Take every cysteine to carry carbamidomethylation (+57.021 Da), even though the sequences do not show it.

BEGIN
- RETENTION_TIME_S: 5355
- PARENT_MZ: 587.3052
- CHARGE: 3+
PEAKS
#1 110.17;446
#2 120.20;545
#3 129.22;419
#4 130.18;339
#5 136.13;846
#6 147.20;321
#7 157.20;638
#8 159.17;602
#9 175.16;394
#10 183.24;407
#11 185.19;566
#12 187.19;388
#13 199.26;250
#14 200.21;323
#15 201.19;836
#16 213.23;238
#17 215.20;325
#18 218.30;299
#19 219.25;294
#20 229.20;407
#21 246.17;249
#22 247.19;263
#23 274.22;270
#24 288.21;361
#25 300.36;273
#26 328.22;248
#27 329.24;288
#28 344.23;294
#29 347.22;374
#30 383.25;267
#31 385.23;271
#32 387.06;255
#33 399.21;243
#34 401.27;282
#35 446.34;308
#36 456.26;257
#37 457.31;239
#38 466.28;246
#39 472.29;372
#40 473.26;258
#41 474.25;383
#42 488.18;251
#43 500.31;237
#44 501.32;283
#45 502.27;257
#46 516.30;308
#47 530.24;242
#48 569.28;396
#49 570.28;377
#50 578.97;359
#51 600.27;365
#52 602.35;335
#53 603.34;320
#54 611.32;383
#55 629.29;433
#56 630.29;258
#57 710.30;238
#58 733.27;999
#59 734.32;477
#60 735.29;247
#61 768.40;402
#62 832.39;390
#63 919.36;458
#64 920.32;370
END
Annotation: 147.20 -> y1, 347.22 -> y3, 446.34 -> y4, 733.27 -> y7, 832.39 -> y8, 919.36 -> y9, 229.20 -> b2, 344.23 -> b3, 516.30 -> b5, 629.29 -> b6, 600.27 -> b12^2+, 329.24 -> y3-18, 611.32 -> b6-18, 710.30 -> b7-18, 201.19 -> a2, 488.18 -> a5, 734.32 -> y7 isotope
Sequences that fit:
1) VEDATLVLSVGDDVEAK, probability 0.99
Formula: C75H126N18O30
Calculated mass: 1758.8887 Da
Mass error: +2.9 ppm
Matched intensity: 31%
Cleavages seen: 11 of 16
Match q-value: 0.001
Stretches of unproven order: V1-E2, A4-T5, V7-L8, G11-D12, E15-A16

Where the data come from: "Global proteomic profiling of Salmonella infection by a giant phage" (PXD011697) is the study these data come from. The sample under study is from Salmonella phage SPN3US. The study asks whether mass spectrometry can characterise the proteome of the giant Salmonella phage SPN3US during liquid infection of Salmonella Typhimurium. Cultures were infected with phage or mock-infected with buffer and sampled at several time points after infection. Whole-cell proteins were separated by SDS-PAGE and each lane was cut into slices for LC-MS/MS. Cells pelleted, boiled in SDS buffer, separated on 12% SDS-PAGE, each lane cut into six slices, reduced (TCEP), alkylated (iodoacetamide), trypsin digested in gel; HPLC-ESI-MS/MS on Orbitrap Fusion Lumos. Sample conditions: material: cells; medium: M9CA medium with glucose. Proteins were digested with trypsin. Which instrument? Orbitrap Fusion Lumos. Fragment masses are of low resolution, good to about 0.5 m/z.